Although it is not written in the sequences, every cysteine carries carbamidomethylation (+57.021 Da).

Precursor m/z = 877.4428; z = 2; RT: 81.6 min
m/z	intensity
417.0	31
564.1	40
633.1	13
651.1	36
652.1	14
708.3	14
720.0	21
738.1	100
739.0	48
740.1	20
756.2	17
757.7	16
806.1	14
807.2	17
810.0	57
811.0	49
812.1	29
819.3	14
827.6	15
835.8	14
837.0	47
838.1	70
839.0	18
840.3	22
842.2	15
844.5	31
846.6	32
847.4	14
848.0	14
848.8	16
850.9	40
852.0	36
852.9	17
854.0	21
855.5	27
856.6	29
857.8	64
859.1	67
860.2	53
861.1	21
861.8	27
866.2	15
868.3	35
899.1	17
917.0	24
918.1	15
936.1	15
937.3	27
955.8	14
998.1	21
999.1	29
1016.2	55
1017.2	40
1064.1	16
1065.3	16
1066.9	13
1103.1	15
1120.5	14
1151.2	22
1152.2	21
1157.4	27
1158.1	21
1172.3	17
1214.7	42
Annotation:
417.0	y4
564.1	y5
633.1	y6-H2O or y12++
651.1	y6
652.1	y6 isotope
738.1	y7
739.0	y7 isotope
837.0	y8
868.3	parent-H2O++
936.1	y9
1016.2	b10
1017.2	b10 isotope
1151.2	y11
Best hit: DLSSSLSQVVSSFGANR, 99%
Modifications: none
Matched intensity: 28%
Bond coverage: 7 of 16
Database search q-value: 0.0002

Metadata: Proteins were proteolysed with trypsin. Fragmentation technique: CID. MS2 resolution: low (0.5 m/z tolerance).